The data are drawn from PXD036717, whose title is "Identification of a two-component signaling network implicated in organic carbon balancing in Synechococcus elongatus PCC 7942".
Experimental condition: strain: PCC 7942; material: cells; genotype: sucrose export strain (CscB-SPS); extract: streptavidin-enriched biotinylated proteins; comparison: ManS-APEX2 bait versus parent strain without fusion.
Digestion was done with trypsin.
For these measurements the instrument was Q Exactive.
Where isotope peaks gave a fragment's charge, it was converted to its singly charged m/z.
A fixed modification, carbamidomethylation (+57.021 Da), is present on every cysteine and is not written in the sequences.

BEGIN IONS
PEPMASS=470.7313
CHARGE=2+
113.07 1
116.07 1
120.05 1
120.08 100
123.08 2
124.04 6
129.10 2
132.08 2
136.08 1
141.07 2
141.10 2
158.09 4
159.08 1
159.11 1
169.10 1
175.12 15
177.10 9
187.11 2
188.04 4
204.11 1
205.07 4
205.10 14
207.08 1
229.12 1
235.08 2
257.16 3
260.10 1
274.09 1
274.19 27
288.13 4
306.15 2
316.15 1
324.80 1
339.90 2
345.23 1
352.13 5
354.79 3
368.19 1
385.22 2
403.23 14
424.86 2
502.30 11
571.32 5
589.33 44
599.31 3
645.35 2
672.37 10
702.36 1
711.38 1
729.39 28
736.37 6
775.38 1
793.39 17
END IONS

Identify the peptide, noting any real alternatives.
{"FGM[Oxidation]SVEVR": "99%"}

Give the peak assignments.
- y1, 175.12
- y2, 274.19
- y3, 403.23
- y4, 502.30
- y5, 589.33
- y6, 736.37
- y7, 793.39
- b2, 205.10
- b3, 352.13
- y1-NH3, 158.09
- y2-NH3, 257.16
- y3-H2O, 385.22
- y5-H2O, 571.32
- y6-CH4SO, 672.37
- y7-CH4SO, 729.39
- y7-H2O, 775.38
- b3-CH4SO, 288.13
- a2, 177.10
- int(SV-CO), 159.11
- int(SV-H2O), 169.10
- int(SV), 187.11
- int(GM[Oxidation]), 205.07
- int(M[Oxidation]S-CO), 207.08
- int(VE), 229.12
- int(M[Oxidation]S), 235.08
- int(SVE), 316.15
- imm(F), 120.08

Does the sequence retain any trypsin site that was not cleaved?
None present.